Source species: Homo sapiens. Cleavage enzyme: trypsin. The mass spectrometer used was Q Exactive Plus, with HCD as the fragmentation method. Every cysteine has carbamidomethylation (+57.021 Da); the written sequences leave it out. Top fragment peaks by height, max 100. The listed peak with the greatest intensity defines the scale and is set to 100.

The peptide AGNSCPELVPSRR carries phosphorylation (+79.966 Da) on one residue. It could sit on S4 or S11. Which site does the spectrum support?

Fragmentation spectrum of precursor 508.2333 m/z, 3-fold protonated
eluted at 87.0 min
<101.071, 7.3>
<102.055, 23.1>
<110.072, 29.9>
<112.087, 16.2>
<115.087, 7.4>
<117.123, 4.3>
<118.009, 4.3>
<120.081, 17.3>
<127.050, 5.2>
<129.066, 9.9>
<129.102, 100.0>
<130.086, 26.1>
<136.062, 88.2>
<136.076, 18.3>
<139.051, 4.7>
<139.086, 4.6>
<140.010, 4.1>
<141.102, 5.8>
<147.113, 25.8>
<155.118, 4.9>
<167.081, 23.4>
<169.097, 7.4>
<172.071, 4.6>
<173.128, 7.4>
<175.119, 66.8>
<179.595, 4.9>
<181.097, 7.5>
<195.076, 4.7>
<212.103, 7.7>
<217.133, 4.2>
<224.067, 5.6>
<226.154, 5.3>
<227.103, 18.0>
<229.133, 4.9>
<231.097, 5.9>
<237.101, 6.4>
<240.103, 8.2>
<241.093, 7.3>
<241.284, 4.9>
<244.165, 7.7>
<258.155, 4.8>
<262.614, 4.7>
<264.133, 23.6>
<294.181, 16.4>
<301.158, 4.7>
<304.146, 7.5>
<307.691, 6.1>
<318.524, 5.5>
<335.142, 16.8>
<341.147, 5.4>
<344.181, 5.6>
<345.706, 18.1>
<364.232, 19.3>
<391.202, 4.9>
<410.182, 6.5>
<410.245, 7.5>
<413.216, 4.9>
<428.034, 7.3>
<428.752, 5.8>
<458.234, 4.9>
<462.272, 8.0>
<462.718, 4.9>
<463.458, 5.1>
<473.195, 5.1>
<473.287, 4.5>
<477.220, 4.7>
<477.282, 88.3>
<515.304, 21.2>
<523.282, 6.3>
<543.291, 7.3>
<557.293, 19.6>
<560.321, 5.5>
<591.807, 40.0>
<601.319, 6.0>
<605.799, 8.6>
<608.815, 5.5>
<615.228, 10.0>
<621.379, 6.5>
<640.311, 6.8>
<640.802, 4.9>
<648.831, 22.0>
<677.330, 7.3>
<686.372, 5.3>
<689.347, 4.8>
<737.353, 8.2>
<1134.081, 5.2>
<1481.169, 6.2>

The site is S4: AGNS(ph)CPELVPSRR. Localization to S4 is in line with y8++ at 477.282, y4+ at 515.304 and y9++ at 557.293; localization to S11 is not.

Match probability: 0.99
Peaks accounted for: 477.282 -> y8++, 175.119 -> y1+, 591.807 -> y10-H3PO4++, 102.055 -> E immonium, 648.831 -> y11-H3PO4++, 515.304 -> y4+, 557.293 -> y9++, 364.232 -> y6++, 112.087 -> R-NH3 immonium, 129.066 -> b2+, 677.330 -> y12-H3PO4++, 101.071 -> a2+, 307.691 -> y5++, 428.752 -> y7++, 640.802 -> y10++, 258.155 -> y4++